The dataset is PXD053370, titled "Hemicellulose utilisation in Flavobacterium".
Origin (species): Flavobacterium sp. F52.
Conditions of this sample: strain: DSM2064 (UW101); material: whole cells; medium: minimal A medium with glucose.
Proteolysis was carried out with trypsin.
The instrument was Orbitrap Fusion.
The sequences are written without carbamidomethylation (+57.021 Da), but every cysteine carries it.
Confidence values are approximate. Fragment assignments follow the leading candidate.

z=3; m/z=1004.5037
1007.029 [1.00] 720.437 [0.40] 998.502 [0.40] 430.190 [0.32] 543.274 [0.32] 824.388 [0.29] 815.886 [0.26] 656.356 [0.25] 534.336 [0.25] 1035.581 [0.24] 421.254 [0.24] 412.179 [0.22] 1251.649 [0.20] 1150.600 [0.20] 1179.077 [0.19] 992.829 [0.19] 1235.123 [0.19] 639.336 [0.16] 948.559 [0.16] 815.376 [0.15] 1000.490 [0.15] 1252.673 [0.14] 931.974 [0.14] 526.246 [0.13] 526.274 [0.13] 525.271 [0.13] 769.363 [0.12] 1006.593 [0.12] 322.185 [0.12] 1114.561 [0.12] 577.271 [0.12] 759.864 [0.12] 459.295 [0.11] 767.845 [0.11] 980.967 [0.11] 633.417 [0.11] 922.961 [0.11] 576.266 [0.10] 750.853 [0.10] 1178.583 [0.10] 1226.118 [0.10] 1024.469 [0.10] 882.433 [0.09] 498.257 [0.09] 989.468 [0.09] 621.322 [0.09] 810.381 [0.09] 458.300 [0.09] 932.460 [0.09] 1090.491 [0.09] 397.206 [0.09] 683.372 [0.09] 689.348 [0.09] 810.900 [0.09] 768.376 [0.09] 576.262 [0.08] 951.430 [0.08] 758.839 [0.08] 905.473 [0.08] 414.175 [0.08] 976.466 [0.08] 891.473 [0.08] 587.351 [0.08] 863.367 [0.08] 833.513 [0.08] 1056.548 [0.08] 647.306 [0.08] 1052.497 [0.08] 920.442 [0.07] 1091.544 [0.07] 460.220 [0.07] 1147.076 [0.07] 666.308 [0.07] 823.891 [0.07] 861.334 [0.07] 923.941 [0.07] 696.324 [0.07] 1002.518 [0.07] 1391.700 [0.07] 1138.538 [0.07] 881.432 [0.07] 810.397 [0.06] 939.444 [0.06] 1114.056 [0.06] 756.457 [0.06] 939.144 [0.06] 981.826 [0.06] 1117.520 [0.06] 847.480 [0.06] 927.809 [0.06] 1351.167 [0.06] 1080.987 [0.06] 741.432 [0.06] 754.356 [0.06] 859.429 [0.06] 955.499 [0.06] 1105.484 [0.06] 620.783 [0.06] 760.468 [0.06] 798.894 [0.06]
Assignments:
y2	322.19
y3	421.25
y4	534.34
y5	633.42
y6	720.44
y7	833.51
y8	948.56
y9	1035.58
y10	1150.60
y11	1251.65
y18(2+)	1056.55
y19(2+)	1114.06
y20(2+)	1178.58
y21(2+)	1235.12
y24(2+)	1391.70
b4	430.19
b5	543.27
b6	656.36
b13(2+)	767.85
b14(2+)	824.39
y21-18(2+)	1226.12
b4-18	412.18
b5-18	525.27
b5-17	526.25
b6-17	639.34
b7-17	768.38
b8-18	882.43
b11-18(2+)	620.78
b13-18(2+)	758.84
b14-18(2+)	815.38
b14-17(2+)	815.89
b19-18(2+)	1080.99
prec-18(3+)	998.50
int. VLVF	459.30
y19(2+)+i	1114.56
y20(2+)+i	1179.08
Best match: QTAEILEN[Deamidated]DKDFELLTDSDLSVLVFR (90%)
Calculated mass: 3010.5023 Da | Measured neutral mass: 3010.489 Da